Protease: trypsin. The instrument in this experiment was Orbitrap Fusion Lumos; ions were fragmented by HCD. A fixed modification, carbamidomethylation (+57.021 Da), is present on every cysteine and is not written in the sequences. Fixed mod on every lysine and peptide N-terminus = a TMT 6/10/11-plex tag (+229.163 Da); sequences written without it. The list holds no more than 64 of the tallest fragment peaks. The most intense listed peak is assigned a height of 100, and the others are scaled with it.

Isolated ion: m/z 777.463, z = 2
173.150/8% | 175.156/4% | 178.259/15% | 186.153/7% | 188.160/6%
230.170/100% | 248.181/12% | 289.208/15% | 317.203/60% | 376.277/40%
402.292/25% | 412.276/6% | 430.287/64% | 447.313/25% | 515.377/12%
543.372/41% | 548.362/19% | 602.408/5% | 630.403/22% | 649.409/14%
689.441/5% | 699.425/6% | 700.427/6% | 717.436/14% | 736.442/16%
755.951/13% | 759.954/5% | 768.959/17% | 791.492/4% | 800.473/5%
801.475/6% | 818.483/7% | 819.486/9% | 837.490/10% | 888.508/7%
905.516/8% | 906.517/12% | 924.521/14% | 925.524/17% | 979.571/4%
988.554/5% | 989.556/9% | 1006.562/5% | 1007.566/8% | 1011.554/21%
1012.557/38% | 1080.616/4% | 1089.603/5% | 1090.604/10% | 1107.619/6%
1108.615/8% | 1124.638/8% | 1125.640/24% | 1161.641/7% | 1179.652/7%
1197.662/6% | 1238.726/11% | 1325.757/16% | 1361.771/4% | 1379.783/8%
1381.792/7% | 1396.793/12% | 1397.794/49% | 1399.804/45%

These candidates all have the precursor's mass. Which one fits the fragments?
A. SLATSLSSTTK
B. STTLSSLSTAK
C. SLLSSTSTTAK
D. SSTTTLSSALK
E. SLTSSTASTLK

Answer C: SLLSSTSTTAK.

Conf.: high
Labelled peaks:
* 230.170 = intact tag
* 289.208 = a1
* 317.203 = b1
* 376.277 = y1
* 402.292 = a2
* 412.276 = b2-H2O
* 430.287 = b2
* 447.313 = y2
* 515.377 = a3
* 543.372 = b3
* 548.362 = y3
* 602.408 = a4
* 630.403 = b4
* 649.409 = y4
* 689.441 = a5
* 699.425 = b5-H2O
* 717.436 = b5
* 736.442 = y5
* 800.473 = b6-H2O
* 818.483 = b6
* 819.486 = y6-H2O
* 837.490 = y6
* 905.516 = b7
* 906.517 = y7-H2O
* 924.521 = y7
* 988.554 = b8-H2O
* 1006.562 = b8
* 1011.554 = y8
* 1089.603 = b9-H2O
* 1107.619 = b9
* 1108.615 = b9 13C
* 1124.638 = y9